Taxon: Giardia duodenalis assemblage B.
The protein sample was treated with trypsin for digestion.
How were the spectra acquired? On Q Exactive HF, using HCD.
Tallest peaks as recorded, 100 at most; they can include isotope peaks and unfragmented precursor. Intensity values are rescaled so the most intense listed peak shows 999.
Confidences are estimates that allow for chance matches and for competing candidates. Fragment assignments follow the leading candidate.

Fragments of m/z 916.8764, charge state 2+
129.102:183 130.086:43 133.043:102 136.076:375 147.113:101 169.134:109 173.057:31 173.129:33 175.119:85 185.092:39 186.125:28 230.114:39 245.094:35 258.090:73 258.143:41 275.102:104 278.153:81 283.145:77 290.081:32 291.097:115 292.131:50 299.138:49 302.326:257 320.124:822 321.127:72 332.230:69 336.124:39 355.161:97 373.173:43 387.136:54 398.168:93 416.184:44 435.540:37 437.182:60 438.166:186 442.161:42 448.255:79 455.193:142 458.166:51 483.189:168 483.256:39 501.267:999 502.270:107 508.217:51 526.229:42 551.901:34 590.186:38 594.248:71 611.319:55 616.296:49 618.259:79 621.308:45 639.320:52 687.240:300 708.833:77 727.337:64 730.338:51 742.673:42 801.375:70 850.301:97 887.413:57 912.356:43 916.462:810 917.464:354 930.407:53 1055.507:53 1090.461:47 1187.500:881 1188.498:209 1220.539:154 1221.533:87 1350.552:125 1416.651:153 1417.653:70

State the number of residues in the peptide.
It contains 16 residues.

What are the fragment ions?
  147.11 y1
  501.27 y5
  616.30 y6
  730.34 y7
  801.38 y8
  930.41 y9
  1090.46 y10
  1187.50 y11
  594.25 y11^2
  1350.55 y12
  173.06 b2
  320.12 b3
  483.19 b4
  129.10 y1-H2O
  130.09 y1-NH3
  258.14 y2-H2O
  483.26 y5-H2O
  292.13 a3
  455.19 a4
  258.09 int PC[Carbamidomethyl]
  290.08 int C[Carbamidomethyl]E
  355.16 int PGAE
  387.14 int PC[Carbamidomethyl]E
  398.17 int ANDP
  687.24 int PC[Carbamidomethyl]EAND
  133.04 Imm-C(cam)
  136.08 Imm-Y
  321.13 b3 13C
  502.27 y5 13C
  1188.50 y11 13C

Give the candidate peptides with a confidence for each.
DGFYYPC[Carbamidomethyl]EANDPGAEK
Match probability: 99%

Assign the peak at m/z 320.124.
What appears at m/z 320.124 is b3, namely the first 3 residues (DGF), charge 1+.

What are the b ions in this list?
b2, b3 and b4.

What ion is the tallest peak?
The ion observed at m/z 501.267 is y5. It represents the last 5 residues (PGAEK), charge 1+.